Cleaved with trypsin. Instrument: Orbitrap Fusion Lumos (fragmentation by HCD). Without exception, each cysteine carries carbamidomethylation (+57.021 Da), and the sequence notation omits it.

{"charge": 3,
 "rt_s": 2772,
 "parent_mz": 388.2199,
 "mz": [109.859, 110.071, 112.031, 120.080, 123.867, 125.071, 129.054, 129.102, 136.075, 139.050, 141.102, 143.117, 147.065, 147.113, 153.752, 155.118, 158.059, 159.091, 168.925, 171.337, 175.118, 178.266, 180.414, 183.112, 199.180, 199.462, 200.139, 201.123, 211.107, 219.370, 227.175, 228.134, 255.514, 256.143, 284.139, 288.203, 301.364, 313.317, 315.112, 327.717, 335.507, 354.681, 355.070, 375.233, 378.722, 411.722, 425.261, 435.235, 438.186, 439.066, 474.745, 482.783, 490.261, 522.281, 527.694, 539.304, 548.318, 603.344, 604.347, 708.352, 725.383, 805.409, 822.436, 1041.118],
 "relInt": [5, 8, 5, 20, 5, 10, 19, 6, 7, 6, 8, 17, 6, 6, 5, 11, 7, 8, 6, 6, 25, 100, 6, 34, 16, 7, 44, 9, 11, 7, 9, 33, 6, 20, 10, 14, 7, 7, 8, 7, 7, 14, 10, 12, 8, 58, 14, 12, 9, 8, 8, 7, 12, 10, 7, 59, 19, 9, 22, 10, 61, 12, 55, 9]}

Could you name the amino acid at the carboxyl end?
Arginine, i.e. R.

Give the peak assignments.
y1+ +R (175.118), y2+ +I (288.203), y3+ +H (425.261), y4+ +N (539.304), y5+ +W (725.383), y6+ +P (822.436), y6++ (411.722), b2+ +LN (228.134), y4-NH3+ (522.281), y5-NH3+ (708.352), y5-NH3++ (354.681), y6-NH3+ (805.409), b2-NH3+ (211.107), a2+ (200.139), internal PW-CO (256.143), internal PW (284.139), internal WNH (438.186), Imm-H (110.071), Imm-W (159.091)

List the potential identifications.
LNIPWNHIR
Match confidence: 99%
Other possibilities: none close

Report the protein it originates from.
L-aminoadipate-semialdehyde dehydrogenase-phosphopantetheinyl transferase (AASDHPPT, A0A8I5R0S3, Papio anubis), residues 75 to 83.

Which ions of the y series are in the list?
y1, y2, y3, y4, y5 and y6.

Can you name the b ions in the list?
b2.

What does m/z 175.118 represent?
For m/z 175.118, the assignment is y1+: the last residue (R), charge 1+.